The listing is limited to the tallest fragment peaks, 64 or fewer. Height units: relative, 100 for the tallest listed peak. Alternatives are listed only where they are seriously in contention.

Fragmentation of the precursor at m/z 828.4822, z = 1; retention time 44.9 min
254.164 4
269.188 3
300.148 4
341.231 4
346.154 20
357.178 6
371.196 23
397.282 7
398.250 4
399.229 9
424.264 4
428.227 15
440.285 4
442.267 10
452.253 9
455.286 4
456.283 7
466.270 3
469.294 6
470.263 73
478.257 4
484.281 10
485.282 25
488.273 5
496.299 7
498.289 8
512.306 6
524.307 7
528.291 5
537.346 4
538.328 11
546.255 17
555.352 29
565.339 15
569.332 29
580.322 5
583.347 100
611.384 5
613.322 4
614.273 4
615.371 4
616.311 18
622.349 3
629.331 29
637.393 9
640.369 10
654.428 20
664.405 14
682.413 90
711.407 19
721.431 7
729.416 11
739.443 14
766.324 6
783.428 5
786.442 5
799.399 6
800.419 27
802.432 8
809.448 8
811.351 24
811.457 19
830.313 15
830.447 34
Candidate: VLAGELVGA
Reliability: secure, 99%
Not ruled out: nothing close
Modifications: none
Molecular formula: C37H65N9O12
Monoisotopic mass: 827.4753 Da
Mass error: -0.4 ppm
Backbone bonds with an ion: 6 of 8
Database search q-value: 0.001
Protein: Protein ARMCX6 (ARMCX6, Q7L4S7)
Residues: 267-275
Precursor neutral mass: 827.475 Da
Annotated peaks:
254.164 4 ?
269.188 3 ?
300.148 4 ?
341.231 4 ?
346.154 20 ?
357.178 6 ?
371.196 23 int LAGE
397.282 7 ?
398.250 4 ?
399.229 9 int GELV
424.264 4 ?
428.227 15 ?
440.285 4 ?
442.267 10 a5+
452.253 9 b5-H2O+
455.286 4 ?
456.283 7 ?
466.270 3 ?
469.294 6 ?
470.263 73 b5+
478.257 4 ?
484.281 10 ?
485.282 25 ?
488.273 5 y5+
496.299 7 ?
498.289 8 ?
512.306 6 ?
524.307 7 ?
528.291 5 ?
537.346 4 ?
538.328 11 ?
546.255 17 ?
555.352 29 a6+
565.339 15 b6-H2O+
569.332 29 ?
580.322 5 ?
583.347 100 b6+
611.384 5 ?
613.322 4 ?
614.273 4 ?
615.371 4 ?
616.311 18 ?
622.349 3 ?
629.331 29 ?
637.393 9 ?
640.369 10 ?
654.428 20 a7+
664.405 14 b7-H2O+
682.413 90 b7+
711.407 19 y8-H2O+
721.431 7 b8-H2O+
729.416 11 y8+
739.443 14 b8+
766.324 6 ?
783.428 5 ?
786.442 5 ?
799.399 6 ?
800.419 27 ?
802.432 8 ?
809.448 8 ?
811.351 24 ?
811.457 19 prec-NH3+
830.313 15 ?
830.447 34 ?

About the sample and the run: The sample derives from Homo sapiens. Experimental condition: material: pancreatic islets; clinical group: non-diabetic donor; treatment: none (untreated); extract: HLA class I-bound peptides (W6/32 immunoprecipitation). The workflow contained no protease digestion step. Instrument = timsTOF SCP.